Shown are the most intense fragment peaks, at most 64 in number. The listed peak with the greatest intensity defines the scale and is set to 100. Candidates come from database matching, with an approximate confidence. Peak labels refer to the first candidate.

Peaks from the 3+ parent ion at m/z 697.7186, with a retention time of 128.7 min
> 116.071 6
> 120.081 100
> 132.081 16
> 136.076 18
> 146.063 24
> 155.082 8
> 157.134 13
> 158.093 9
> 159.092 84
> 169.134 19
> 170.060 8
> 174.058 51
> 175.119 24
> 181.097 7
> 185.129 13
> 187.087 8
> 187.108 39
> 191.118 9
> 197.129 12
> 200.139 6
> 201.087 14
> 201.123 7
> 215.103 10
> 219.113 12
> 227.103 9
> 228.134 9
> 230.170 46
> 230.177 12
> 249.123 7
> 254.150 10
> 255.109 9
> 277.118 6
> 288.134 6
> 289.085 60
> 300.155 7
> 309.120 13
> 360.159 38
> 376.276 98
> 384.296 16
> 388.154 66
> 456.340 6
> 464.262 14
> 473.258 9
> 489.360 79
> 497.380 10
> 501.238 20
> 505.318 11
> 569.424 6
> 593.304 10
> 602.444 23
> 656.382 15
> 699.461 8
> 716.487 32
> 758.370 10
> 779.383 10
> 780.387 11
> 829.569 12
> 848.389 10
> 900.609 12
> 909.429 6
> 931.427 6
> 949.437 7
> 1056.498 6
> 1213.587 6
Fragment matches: y1 at 376.276; y2 at 489.360; y3 at 602.444; y4 at 716.487; y5 at 829.569; y6 at 900.609; b1 at 174.058; b2 at 289.085; b3 at 388.154; b4 at 501.238; y4-NH3 at 699.461; a1 at 146.063; a3 at 360.159; internal LA-CO at 157.134; internal LA at 185.129; internal DV-CO at 187.108; internal FA-CO at 191.118; internal LN-CO at 200.139; internal AE at 201.087; internal DV at 215.103; internal FA at 219.113; internal LN at 228.134; internal TF at 249.123; imm(F) at 120.081; cleaved tag at 230.170
Possible peptides:
- (ac)-MDVLAEANGTFALNLLK(tmt) (prob. 99%)
Molecular formula: C91[13C]4H156N21[15N]O28S | Calculated mass: 2090.1285 Da | Backbone bonds with an ion: 10 of 16 | Precursor neutral mass: 2090.134 Da

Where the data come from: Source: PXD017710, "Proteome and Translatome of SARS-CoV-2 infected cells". Sample source (organism): Homo sapiens. Conditions of this sample: run type: fraction series; material: cells; fraction: 5. Digest: trypsin. The instrument was Q Exactive HF, and the fragmentation method was HCD.